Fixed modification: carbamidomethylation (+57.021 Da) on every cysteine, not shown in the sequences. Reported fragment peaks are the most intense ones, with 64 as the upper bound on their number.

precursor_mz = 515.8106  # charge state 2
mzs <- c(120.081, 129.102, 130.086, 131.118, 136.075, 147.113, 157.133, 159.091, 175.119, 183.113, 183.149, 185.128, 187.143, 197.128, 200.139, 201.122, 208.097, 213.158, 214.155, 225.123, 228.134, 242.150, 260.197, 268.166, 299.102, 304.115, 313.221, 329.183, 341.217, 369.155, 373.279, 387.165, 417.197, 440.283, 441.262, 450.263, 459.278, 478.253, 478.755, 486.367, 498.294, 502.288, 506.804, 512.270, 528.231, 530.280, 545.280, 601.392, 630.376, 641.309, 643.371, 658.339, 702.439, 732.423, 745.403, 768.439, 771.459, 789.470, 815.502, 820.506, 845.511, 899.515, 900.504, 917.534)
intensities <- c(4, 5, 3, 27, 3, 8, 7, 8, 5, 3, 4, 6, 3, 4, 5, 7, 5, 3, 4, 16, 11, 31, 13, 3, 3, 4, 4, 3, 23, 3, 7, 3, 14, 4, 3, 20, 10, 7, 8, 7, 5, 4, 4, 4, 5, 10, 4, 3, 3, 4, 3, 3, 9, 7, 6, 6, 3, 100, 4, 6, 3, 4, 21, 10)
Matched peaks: y1 +K at 147.113, y2 +L at 260.197, y3 +I at 373.279, y4 +L at 486.367, y5 +D at 601.392, y6 +T at 702.439, y7 +S at 789.470, y8 +Q at 917.534, b2 +LQ at 242.150, b3 +S at 329.183, b6 +TDL at 658.339, y1-18 at 129.102, y1-17 at 130.086, y7-18 at 771.459, y8-18 at 899.515, y8-17 at 900.504, y8-18^2+ at 450.263, b2-17 at 225.123, b5-17 at 528.231, b6-17 at 641.309, a2 at 214.155, precursor-18^2+ at 506.804, int. STD at 304.115, int. STDL at 417.197
Assignment: LQSTDLILK, very high
Monoisotopic mass: 1029.6070 Da
Error: -0.4 ppm
Backbone bonds with an ion: 8 of 8
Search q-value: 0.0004
Observed mass: 1029.607 Da
Cleavage: one end was not made by the enzyme
Order not fixed by the main ion series: none

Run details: Experimental condition: run type: standard; material: synthetic tryptic peptide pool. Note that the data were acquired on Orbitrap Fusion ETD with HCD fragmentation. No biological sample was used; the peptides were synthesised.